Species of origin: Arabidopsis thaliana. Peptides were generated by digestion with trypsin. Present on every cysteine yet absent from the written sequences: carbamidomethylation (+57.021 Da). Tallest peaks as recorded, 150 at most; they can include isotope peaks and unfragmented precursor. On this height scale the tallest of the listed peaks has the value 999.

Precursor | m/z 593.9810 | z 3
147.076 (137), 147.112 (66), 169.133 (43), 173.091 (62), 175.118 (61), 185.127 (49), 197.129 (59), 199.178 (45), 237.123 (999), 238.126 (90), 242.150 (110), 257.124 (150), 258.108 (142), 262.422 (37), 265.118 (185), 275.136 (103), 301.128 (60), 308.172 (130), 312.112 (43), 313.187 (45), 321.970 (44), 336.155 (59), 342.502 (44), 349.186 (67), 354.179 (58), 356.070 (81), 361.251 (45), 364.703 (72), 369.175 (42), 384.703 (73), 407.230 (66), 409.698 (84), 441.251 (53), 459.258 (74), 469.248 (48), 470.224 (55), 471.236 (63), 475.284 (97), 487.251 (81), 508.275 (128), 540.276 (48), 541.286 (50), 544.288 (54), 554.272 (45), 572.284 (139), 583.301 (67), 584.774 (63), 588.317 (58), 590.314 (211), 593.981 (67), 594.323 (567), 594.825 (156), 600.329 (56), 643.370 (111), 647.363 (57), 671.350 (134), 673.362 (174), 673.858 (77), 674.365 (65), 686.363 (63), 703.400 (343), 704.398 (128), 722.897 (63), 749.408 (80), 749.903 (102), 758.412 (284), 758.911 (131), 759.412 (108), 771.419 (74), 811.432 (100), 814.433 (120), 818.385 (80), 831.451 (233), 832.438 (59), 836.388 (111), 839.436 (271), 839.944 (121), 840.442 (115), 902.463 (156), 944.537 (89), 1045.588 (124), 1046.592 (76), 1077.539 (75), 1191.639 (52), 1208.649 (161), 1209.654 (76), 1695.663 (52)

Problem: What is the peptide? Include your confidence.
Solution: TYAVHYTLQLDNTIK
Reliability: 99%

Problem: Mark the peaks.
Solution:
y1: 147.112
a2: 237.123
a2 M+1: 238.126
LQ internal: 242.150
b2: 265.118
HY internal: 301.128
AVH internal: 308.172
b3: 336.155
y3: 361.251
y7-H2O^2+: 407.230
b7-H2O^2+: 409.698
YAVH internal: 471.236
y4: 475.284
a5: 544.288
b5-H2O: 554.272
b5: 572.284
precursor-NH3^3+: 588.317
y5: 590.314
precursor^3+: 593.981
y11^2+: 673.362
y11^2+ M+1: 673.858
y11^2+ M+2: 674.365
y6-NH3: 686.363
y6: 703.400
y6 M+1: 704.398
y12^2+: 722.897
y13-H2O^2+: 749.408
y13-NH3^2+: 749.903
y13^2+: 758.412
y13^2+ M+1: 758.911
y13^2+ M+2: 759.412
y7-NH3: 814.433
b7-H2O: 818.385
y7: 831.451
b7: 836.388
y8: 944.537
y9: 1045.588
y9 M+1: 1046.592
b9: 1077.539
y10-NH3: 1191.639
y10: 1208.649
y10 M+1: 1209.654

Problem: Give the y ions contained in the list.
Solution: y1, y3, y4, y5, y6, y7, y8, y9, y10, y11, y12 and y13.